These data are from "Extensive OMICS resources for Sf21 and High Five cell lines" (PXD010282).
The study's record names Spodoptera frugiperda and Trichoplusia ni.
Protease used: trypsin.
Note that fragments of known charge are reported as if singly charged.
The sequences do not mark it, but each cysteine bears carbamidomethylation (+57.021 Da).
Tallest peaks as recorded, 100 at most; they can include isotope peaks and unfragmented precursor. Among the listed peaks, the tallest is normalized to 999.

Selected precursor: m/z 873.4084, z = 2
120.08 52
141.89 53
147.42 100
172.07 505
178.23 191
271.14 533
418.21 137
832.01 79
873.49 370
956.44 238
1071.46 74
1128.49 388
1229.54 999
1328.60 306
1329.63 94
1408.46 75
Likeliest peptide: [Carbamyl]-QVFVTGDTDDEHLAR (confidence 90%)
PTMs: carbamylation on the N-terminus
Formula: C73H112N22O28
Precursor mass error: +0.3 ppm
Intensity explained: 77%
Bond coverage: 7 of 14
Protein: glutamate synthase (NADH) (LOC113502498, A0A7E5WIC2)
Protein positions: 149-163
Taxon: Trichoplusia ni
Observed mass: 1744.802 Da
Identified fragments: imm F (120.08), b1 (172.07), b2 (271.14), b3 (418.21), y8 (956.44), y9 (1071.46), y10 (1128.49), y11 (1229.54), y12 (1328.60)